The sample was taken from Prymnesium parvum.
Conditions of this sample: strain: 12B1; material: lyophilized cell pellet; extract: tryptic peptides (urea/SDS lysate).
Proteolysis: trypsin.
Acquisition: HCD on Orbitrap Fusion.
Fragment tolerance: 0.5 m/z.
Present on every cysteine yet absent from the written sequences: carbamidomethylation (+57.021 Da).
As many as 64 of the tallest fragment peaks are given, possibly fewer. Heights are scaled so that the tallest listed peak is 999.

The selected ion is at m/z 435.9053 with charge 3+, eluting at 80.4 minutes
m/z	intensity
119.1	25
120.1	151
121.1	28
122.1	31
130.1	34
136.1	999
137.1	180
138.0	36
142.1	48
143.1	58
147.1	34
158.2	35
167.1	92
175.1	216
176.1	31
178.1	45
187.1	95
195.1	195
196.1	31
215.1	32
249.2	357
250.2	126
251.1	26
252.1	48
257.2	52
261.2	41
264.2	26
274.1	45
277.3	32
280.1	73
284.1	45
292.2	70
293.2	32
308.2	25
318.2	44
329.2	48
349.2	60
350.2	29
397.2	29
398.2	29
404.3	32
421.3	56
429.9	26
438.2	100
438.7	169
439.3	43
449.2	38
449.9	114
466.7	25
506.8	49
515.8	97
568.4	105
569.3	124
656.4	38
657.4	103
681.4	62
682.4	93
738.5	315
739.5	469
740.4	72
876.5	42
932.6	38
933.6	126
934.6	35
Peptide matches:
1. IYPGHGIFFVR | almost certain
Modifications: none
Calculated mass: 1304.7030 Da
Intensity explained: 45%
Backbone bonds with an ion: 8 of 10
Stretches of unproven order: I1-Y2, H5-G6
Peak annotations:
120.1: F immonium
136.1: Y immonium
175.1: y1
249.2: a2
257.2: y2-NH3
274.1: y2
277.3: b2
404.3: y3-NH3
421.3: y3
438.7: y7++
515.8: y9++
568.4: y4
681.4: y5
738.5: y6 or b7
932.6: y8